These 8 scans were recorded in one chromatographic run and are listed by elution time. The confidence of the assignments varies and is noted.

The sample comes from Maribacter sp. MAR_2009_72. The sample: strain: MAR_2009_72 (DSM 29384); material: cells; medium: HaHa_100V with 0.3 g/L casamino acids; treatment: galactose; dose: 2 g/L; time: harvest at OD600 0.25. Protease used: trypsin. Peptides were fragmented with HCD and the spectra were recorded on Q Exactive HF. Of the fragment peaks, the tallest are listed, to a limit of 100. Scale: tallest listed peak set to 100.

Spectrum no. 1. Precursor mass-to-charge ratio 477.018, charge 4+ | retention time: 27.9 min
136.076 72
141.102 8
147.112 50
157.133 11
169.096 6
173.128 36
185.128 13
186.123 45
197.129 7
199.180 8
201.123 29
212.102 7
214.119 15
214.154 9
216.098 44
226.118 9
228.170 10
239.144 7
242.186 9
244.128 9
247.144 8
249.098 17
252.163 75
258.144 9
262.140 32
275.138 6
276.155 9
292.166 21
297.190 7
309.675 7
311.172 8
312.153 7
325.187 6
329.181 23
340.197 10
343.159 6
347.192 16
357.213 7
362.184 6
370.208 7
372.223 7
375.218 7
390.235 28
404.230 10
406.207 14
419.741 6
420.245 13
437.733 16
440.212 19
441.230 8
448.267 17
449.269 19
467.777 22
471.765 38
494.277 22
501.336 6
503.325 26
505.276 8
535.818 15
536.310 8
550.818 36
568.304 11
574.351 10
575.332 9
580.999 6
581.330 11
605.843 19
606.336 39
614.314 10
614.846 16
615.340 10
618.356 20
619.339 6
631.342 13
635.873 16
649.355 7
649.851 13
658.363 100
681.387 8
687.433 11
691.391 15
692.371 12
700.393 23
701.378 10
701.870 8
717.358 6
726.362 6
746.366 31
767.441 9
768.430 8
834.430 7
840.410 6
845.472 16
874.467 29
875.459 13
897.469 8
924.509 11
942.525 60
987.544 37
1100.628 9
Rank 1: YKNVETVKPGGLDLKDK picked at isotope +1
Assignment confidence: high
Calculated mass: 1903.0415 Da
Cleavages seen: 13 of 16
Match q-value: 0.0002
Peaks accounted for:
mz,ion
136.076,immonium Y
147.112,y1
212.102,int. PGG
244.128,y2-H2O
252.163,y4^2
262.140,y2
275.138,b2-NH3
292.166,b2
309.675,y5^2
325.187,int. PGGL
340.197,int. KPGG
343.159,int. NVE
357.213,y6-H2O^2
372.223,y3-H2O
390.235,y3
406.207,b3
440.212,int. PGGLD
471.765,y9^2
503.325,y4
505.276,b4
535.818,y10^2
580.999,y16^3
581.330,y16^3 iso1
635.873,y12^2
691.391,y13-H2O^2
692.371,b13-H2O^2
700.393,y13^2
701.378,b13^2
717.358,b6-H2O
834.430,b7
845.472,y8
924.509,y9-H2O
942.525,y9

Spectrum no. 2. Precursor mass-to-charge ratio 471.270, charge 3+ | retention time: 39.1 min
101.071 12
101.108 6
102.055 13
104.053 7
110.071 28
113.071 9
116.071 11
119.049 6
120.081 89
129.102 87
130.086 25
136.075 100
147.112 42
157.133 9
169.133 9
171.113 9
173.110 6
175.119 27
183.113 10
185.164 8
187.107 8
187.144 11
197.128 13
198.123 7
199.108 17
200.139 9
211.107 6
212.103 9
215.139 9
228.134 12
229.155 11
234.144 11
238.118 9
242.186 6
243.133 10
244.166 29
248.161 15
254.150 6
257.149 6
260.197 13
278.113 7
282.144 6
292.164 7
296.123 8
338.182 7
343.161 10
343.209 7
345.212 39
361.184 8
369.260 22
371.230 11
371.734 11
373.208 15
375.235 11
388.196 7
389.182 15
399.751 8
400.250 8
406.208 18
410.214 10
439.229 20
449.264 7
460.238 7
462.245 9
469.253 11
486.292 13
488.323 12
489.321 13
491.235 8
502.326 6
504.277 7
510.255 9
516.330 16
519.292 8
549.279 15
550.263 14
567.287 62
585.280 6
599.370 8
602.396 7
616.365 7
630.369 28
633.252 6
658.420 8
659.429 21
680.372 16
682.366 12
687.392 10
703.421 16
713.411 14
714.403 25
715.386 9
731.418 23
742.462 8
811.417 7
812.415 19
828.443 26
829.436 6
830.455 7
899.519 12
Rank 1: RIVFNTLQTYR picked at isotope +1
Assignment confidence: high
Calculated mass: 1409.7779 Da
Cleavages seen: 8 of 10
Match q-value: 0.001
Peaks accounted for:
mz,ion
101.071,immonium Q
120.081,immonium F
136.075,immonium Y
175.119,y1
338.182,y2
361.184,int. VFN
369.260,b3
439.229,y3
516.330,b4
549.279,y4-H2O
550.263,y4-NH3
567.287,y4
630.369,b5
680.372,y5
703.421,a6
713.411,b6-H2O
731.418,b6

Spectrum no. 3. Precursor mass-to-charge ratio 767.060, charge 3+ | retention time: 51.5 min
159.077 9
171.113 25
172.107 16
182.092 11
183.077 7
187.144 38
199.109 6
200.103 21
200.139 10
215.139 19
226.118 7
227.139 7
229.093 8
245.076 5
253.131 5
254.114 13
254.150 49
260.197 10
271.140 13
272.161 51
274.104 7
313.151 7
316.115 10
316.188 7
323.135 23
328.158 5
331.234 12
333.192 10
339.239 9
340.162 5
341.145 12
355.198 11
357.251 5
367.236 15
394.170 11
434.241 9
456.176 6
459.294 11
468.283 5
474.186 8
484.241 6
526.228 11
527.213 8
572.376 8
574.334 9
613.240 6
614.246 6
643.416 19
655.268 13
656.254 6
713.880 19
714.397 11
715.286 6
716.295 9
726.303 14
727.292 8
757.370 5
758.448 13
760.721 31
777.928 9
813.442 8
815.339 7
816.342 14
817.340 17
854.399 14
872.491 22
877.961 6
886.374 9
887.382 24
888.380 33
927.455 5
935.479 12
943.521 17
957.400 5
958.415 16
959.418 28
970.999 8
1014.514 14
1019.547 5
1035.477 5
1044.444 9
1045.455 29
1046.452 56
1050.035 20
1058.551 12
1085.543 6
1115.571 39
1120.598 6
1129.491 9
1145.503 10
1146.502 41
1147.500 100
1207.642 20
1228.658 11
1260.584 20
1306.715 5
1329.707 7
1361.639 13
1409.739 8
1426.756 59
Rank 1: QAASADEAKPTLGDANDALQALK picked at isotope +1
Assignment confidence: high
Calculated mass: 2297.1499 Da
Cleavages seen: 21 of 22
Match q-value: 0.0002
Peaks accounted for:
mz,ion
172.107,a2
182.092,b2-H2O
183.077,b2-NH3
200.103,b2
253.131,b3-H2O
254.114,b3-NH3
254.150,int. TLG-H2O
260.197,y2
271.140,b3
272.161,int. TLG
274.104,int. SAD
316.115,int. ADE
331.234,y3
340.162,b4-H2O
341.145,b4-NH3
459.294,y4
484.241,int. PTLGD
526.228,b6-H2O
527.213,b6-NH3
572.376,y5
643.416,y6
655.268,b7-H2O
656.254,b7-NH3
713.880,y14^2
726.303,b8-H2O
727.292,b8-NH3
758.448,y7
760.721,parent-H2O^3
777.928,y15^2
813.442,y16^2
854.399,b9-H2O
872.491,y8
877.961,y17^2
935.479,y18^2
943.521,y9
970.999,y19^2
1014.514,y20^2
1050.035,y21^2
1058.551,y10
1085.543,y22^2
1115.571,y11
1228.658,y12
1329.707,y13
1409.739,y14-NH3
1426.756,y14

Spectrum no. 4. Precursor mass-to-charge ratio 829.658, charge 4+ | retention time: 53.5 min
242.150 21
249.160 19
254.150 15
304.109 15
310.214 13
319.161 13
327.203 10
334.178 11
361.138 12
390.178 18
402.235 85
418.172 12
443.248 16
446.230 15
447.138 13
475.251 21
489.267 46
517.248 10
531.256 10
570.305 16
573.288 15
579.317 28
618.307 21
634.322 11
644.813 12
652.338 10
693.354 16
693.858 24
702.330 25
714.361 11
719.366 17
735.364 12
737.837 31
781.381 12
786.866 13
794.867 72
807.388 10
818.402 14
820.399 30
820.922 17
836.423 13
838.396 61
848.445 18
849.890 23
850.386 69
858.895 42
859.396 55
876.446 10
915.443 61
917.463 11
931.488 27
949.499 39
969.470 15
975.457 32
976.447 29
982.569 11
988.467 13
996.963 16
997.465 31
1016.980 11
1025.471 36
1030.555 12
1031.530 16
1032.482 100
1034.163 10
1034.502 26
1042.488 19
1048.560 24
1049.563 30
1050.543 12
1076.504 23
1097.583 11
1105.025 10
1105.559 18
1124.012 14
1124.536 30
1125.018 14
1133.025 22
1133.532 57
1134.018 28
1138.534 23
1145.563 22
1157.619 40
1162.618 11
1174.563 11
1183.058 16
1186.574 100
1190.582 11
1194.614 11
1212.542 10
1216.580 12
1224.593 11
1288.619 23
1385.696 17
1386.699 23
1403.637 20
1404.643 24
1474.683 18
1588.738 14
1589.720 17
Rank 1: LTIDKDYTVGGTGYLQNADEIGHGYETPGTK picked at isotope +2
Assignment confidence: fairly high
Calculated mass: 3312.5786 Da
Cleavages seen: 11 of 30
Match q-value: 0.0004
Peaks accounted for:
mz,ion
310.214,b3-H2O
334.178,int. GYL
402.235,y4
443.248,b4
573.288,b11-H2O^2
644.813,y12^2
652.338,b13-H2O^2
702.330,y13^2
737.837,y14^2
794.867,y15^2
849.890,y16-H2O^2
850.386,y16-NH3^2
858.895,y16^2
859.396,y16^2 iso1
915.443,y17^2
988.467,y18-NH3^2
996.963,y18^2
997.465,y18^2 iso1
1016.980,y19-NH3^2
1025.471,y19^2
1031.530,b9-H2O
1049.563,b9
1124.012,y22-H2O^2
1133.025,y22^2
1133.532,y22^2 iso1
1145.563,b11-H2O
1224.593,y24-NH3^2
1288.619,y12
1403.637,y13
1404.643,y13 iso1
1474.683,y14
1588.738,y15

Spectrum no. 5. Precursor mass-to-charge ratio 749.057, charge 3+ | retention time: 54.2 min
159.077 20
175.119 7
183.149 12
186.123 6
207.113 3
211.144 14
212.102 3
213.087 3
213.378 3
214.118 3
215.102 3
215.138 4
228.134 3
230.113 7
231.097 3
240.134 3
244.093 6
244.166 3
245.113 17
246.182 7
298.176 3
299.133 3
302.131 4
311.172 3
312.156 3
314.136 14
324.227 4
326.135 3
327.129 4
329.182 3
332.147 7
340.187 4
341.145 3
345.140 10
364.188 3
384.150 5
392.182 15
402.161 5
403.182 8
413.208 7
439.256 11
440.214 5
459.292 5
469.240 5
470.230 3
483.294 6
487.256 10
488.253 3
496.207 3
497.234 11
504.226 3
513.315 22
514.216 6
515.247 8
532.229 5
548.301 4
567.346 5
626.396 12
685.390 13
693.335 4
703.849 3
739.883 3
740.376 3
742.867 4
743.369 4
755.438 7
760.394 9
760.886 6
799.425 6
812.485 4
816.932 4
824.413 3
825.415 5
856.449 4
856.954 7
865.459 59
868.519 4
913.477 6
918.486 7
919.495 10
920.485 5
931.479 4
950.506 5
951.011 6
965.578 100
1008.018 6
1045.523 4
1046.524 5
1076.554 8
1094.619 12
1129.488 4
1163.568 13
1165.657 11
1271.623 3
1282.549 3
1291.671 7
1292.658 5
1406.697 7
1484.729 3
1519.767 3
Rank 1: TGADGLPLLDKSYNNPENVVK picked at isotope +1
Assignment confidence: high
Calculated mass: 2243.1434 Da
Cleavages seen: 16 of 20
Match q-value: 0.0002
Peaks accounted for:
mz,ion
159.077,b2
212.102,b3-H2O
230.113,b3
244.093,int. GAD
246.182,y2
324.227,int. LPL
327.129,b4-H2O
341.145,int. NPE
345.140,b4
384.150,b5-H2O
402.161,b5
439.256,int. PLLD
440.214,int. PENV
459.292,y4
497.234,b6-H2O
515.247,b6
567.346,int. PLLDK
685.390,y6
703.849,y12^2
760.394,y13^2
799.425,y7
816.932,y14^2
856.449,y15-H2O^2
856.954,y15-NH3^2
865.459,y15^2
913.477,y8
950.506,y17^2
951.011,y17^2 iso1
1008.018,y18^2
1076.554,y9
1163.568,y10
1291.671,y11
1406.697,y12
1519.767,y13

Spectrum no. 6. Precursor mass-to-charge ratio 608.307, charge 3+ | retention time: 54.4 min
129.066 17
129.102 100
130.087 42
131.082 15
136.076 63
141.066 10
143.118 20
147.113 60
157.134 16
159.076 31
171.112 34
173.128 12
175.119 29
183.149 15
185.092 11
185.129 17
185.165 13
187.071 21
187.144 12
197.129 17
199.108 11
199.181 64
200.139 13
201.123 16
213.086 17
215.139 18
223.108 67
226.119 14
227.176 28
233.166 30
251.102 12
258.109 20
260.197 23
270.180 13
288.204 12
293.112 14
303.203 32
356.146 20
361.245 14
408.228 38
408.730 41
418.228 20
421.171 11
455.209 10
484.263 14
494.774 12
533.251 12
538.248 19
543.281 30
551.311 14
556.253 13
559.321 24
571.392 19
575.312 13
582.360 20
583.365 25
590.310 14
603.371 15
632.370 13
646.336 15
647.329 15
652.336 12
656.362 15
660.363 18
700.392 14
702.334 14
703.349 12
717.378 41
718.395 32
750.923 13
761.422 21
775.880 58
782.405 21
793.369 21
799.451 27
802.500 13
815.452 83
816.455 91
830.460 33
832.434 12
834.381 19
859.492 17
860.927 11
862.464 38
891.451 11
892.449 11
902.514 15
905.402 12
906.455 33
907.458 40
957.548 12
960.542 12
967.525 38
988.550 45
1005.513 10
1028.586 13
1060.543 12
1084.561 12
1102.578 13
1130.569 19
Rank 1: TGIGAEYYHLAIDDGVK picked at isotope +1
Assignment confidence: high
Calculated mass: 1820.8945 Da
Cleavages seen: 13 of 16
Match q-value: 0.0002
Peaks accounted for:
mz,ion
129.102,y1-H2O
130.087,y1-NH3
131.082,a2
136.076,immonium Y
141.066,b2-H2O
147.113,y1
159.076,b2
258.109,int. GAE
303.203,y3
418.228,y4
421.171,int. GAEY
484.263,y9^2
533.251,y5
646.336,y6
647.329,y11^2
703.349,y12-NH3^2
717.378,y7
775.880,y14^2
830.460,y8
832.434,y15^2
860.927,y16^2
967.525,y9
1130.569,y10

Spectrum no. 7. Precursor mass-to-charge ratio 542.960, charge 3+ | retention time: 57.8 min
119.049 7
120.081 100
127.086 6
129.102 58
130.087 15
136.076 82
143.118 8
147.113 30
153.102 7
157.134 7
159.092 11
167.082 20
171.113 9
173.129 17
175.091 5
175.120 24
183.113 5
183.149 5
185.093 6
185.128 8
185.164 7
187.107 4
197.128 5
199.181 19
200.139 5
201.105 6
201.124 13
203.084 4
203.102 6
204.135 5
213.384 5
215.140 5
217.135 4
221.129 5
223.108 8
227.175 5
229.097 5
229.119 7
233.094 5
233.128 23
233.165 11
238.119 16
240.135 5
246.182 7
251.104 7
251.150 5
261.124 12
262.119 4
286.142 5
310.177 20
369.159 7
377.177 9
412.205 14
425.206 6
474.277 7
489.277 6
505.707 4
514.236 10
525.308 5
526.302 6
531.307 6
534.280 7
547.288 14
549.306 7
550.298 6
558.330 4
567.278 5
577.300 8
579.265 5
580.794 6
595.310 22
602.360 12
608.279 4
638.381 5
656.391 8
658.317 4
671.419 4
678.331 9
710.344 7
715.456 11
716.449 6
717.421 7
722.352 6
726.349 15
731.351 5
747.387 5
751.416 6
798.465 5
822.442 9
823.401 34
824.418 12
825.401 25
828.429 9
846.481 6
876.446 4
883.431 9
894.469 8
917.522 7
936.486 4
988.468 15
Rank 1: IIKVDSFPMGIDYK picked at isotope +1
Assignment confidence: high
Calculated mass: 1624.8535 Da
Cleavages seen: 7 of 13
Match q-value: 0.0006
Peaks accounted for:
mz,ion
120.081,immonium F
129.102,y1-H2O
130.087,y1-NH3
136.076,immonium Y
147.113,y1
199.181,a2
227.175,b2
286.142,int. GID
310.177,y2
412.205,y7^2
425.206,y3
514.236,int. PMGID
577.300,y5-H2O
595.310,y5
726.349,y6
823.401,y7

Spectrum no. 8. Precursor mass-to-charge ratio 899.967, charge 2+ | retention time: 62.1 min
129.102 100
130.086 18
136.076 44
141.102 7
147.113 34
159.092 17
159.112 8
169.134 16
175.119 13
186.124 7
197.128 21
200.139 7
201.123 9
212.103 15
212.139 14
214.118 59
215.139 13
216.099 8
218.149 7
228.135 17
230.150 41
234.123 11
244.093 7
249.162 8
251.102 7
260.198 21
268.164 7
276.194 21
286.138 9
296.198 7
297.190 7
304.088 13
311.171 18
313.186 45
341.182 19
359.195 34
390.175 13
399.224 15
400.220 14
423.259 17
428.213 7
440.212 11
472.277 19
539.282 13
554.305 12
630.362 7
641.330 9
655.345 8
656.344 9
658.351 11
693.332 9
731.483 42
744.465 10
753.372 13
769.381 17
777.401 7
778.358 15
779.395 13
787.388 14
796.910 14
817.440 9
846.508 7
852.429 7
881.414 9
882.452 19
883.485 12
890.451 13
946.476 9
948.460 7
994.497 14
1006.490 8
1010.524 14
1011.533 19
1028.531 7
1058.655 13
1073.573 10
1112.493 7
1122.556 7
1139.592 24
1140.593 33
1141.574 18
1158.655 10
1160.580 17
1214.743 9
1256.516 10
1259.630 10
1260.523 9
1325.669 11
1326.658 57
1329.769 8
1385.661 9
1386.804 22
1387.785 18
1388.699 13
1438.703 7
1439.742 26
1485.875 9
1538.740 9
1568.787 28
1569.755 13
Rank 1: TKELWEQLN[+0.9840]TMYLK picked at isotope +1
Assignment confidence: low
Close rivals: TKELWEQLNTMYLK picked at isotope +2 - very low
Peaks accounted for for the first candidate:
mz,ion
129.102,y1-H2O
130.086,y1-NH3
136.076,immonium Y
147.113,y1
159.092,immonium W
212.139,b2-H2O
230.150,b2
260.198,y2
341.182,b3-H2O
359.195,b3
423.259,y3
472.277,b4
554.305,y4
630.362,a5
641.330,b5-NH3
655.345,y5
656.344,y5 iso1
658.351,b5
769.381,b6-H2O
787.388,b6
890.451,parent-H2O^2
994.497,y8-NH3
1010.524,b8-H2O
1011.533,y8
1028.531,b8
1122.556,y9-H2O
1326.658,y10
1439.742,y11
1538.740,b12
1568.787,y12